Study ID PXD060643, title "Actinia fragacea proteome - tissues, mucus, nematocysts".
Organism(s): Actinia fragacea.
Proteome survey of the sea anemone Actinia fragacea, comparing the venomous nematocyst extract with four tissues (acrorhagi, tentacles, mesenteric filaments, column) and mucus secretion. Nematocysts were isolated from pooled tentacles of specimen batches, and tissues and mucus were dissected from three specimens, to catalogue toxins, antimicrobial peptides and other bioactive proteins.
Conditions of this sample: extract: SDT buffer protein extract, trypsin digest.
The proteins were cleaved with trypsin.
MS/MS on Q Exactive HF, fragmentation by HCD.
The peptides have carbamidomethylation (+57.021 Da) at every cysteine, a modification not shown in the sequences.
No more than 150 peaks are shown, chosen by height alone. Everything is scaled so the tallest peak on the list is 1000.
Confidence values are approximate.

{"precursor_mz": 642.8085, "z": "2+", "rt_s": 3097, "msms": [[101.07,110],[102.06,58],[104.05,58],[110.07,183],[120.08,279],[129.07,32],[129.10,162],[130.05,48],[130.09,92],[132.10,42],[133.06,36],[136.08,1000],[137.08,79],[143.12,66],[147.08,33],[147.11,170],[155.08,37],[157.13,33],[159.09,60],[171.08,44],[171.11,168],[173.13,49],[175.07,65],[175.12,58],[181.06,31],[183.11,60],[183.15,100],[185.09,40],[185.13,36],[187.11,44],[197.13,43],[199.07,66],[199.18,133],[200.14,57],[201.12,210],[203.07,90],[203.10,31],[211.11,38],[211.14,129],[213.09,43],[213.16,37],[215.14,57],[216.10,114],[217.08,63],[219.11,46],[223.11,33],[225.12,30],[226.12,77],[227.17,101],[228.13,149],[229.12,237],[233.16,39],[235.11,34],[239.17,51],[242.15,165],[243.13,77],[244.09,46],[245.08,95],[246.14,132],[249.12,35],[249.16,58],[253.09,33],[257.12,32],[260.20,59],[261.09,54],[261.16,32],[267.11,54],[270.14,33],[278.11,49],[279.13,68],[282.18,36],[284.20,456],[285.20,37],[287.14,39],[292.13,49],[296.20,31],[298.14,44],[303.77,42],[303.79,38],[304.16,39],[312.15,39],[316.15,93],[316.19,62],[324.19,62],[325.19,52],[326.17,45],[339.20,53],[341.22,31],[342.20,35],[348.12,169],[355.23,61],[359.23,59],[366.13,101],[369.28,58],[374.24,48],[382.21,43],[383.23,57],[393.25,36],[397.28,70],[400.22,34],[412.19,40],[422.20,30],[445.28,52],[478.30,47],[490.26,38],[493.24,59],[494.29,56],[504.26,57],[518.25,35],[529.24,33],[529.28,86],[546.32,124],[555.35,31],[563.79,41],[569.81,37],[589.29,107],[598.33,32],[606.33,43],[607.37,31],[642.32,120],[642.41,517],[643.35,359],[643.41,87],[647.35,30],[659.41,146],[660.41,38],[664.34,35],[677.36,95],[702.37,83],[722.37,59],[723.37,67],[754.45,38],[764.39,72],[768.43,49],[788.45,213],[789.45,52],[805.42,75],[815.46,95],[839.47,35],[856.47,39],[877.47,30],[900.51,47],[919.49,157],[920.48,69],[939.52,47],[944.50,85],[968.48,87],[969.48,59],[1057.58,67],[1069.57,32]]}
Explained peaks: 147.11 is y1+; 260.20 is y2+; 374.24 is y3+; 445.28 is y4+; 546.32 is y5+; 659.41 is y6+; 788.45 is y7+; 919.49 is y8+; 203.07 is b2+; 366.13 is b3+; 129.10 is y1-H2O+; 130.09 is y1-NH3+; 348.12 is b3-H2O+; 175.07 is a2+; 287.14 is TAN internal; 400.22 is LTAN internal; 102.06 is imm. E; 104.05 is imm. M; 136.08 is imm. Y; 137.08 is imm. Y isotope; 660.41 is y6+ isotope; 789.45 is y7+ isotope; 920.48 is y8+ isotope
Interpretation: DSYMELTANLK, 0.99
PTMs: none
Formula: C55H89N13O20S
Matched intensity: 25%
Bonds covered: 9 of 10
From protein: Programmed cell death 6-interacting protein-like (LOC116298363, A0A6P8IB78)
Residues: 663-673
Precursor neutral mass: 1283.602 Da
Termini: one end was not made by the enzyme
Residues the ladder does not order: D1-S2